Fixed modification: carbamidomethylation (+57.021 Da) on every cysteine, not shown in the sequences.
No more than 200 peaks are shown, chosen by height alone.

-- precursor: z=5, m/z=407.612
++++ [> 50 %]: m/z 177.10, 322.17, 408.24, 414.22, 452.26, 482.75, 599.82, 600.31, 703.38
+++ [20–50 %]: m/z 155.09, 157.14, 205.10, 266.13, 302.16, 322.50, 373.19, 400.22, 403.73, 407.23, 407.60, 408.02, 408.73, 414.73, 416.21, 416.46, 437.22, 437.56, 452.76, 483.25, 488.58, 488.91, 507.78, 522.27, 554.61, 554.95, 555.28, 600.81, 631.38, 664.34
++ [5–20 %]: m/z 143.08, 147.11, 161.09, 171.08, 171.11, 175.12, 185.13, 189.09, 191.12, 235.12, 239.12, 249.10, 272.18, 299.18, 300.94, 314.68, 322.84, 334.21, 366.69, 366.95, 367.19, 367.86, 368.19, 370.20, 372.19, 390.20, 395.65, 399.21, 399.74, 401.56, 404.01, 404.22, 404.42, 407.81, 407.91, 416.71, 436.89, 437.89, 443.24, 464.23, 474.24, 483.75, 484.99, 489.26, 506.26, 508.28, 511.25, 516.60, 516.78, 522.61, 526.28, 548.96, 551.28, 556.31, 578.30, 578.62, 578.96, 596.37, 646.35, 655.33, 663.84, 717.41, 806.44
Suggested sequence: PGFAPTHQPHHCAPARPR, 99%
Elemental formula: C89H132N32O22S; Intensity explained: 40%; Protein: Latent-transforming growth factor beta-binding protein 4 (LTBP4, Q8N2S1); Residues: 1606-1623; Organism: Homo sapiens; Observed mass: 2033.024 Da; Residues the ladder does not order: P1-G2, P14-R16
Annotated peaks: 175.12: y1 | 272.18: y2 | 596.37: y5 | 334.21: y6 2+ | 414.22: y7 2+ | 482.75: y8 2+ | 322.17: y8 3+ | 551.28: y9 2+ | 367.86: y9 3+ | 599.82: y10 2+ | 663.84: y11 2+ | 488.58: y12 3+ | 522.27: y13 3+ | 554.61: y14 3+ | 578.30: y15 3+ | 155.09: b2 | 302.16: b3 | 373.19: b4 | 474.24: y8-NH3 2+ | 655.33: y11-NH3 2+ | 404.01: parent-H2O 5+ | 464.23: internal PTHQ | 322.50: y8 3+ iso1 | 322.84: y8 3+ iso2 | 414.73: y7 2+ iso1 | 483.25: y8 2+ iso1 | 483.75: y8 2+ iso2 | 522.61: y13 3+ iso1 | 554.95: y14 3+ iso1 | 555.28: y14 3+ iso2 | 600.31: y10 2+ iso1 | 600.81: y10 2+ iso2 | 664.34: y11 2+ iso1

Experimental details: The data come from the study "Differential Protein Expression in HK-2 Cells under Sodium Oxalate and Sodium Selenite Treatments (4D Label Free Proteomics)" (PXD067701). The specimen is from Homo sapiens. Sample details: strain: HK-2; material: cells; treatment: sodium oxalate. The digesting enzyme was trypsin. Fragmentation was carried out by HCD, with Q Exactive as the instrument.